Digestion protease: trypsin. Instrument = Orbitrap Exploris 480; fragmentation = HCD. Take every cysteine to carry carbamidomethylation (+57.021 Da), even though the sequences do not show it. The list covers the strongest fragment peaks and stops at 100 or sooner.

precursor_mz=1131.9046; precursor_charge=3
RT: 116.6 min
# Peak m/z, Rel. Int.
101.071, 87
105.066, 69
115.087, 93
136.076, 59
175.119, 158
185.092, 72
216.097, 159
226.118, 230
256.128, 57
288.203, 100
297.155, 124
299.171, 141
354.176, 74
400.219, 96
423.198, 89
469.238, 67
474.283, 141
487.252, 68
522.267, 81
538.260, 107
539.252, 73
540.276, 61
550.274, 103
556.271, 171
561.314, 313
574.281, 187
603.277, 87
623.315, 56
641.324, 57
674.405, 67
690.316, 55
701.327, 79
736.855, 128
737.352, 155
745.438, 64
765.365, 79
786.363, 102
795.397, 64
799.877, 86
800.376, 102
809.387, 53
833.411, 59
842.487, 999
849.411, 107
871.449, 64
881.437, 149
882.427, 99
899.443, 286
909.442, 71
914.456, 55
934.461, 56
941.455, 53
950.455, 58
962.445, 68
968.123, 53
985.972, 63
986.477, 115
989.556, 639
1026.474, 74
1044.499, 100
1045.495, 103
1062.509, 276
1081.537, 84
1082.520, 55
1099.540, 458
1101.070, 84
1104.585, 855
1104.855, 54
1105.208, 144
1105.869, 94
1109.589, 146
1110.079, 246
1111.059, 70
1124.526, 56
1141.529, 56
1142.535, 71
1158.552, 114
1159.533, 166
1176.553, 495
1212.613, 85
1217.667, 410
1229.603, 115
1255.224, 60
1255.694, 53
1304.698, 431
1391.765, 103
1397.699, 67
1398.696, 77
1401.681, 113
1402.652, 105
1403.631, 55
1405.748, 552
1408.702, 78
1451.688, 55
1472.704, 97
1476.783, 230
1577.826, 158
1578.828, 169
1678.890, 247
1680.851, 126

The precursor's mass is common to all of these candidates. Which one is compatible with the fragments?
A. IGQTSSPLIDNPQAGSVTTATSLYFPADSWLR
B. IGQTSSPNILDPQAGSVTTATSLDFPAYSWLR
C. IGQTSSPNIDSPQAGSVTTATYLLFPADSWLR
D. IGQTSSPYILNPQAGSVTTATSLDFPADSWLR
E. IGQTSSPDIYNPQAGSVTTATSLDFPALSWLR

E. Matched b and y ion counts: 10 for A, 10 for B, 10 for C, 9 for D and 25 for E.

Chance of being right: 99%
Assignments:
y(1) +R	175.119
y(2) +L	288.203
y(3) +W	474.283
y(4) +S	561.314
y(5) +L	674.405
y(6) +A	745.438
y(7) +P	842.487
y(8) +F	989.556
y(9) +D	1104.585
y(10) +L	1217.667
y(11) +S	1304.698
y(12) +T	1405.748
y(13) +A	1476.783
y(14) +T	1577.826
y(15) +T	1678.890
y(21)++	1109.589
b(3) +IGQ	299.171
b(4) +T	400.219
b(5) +S	487.252
b(6) +S	574.281
b(8) +PD	786.363
b(9) +I	899.443
b(10) +Y	1062.509
b(11) +N	1176.553
b(14) +PQA	1472.704
y(21)-NH3++	1101.070
b(5)-H2O	469.238
b(6)-H2O	556.271
b(9)-H2O	881.437
b(9)-NH3	882.427
b(10)-H2O	1044.499
b(11)-H2O	1158.552
b(11)-NH3	1159.533
a(9)	871.449
int SP	185.092
int AGS	216.097
int PQ	226.118
int PQA	297.155
int PQAG	354.176
int PQAGSV	540.276
int PDIYN	603.277
Imm-Q	101.071
Imm-Y	136.076
b(10)-H2O iso1	1045.495
y(14) iso1	1578.828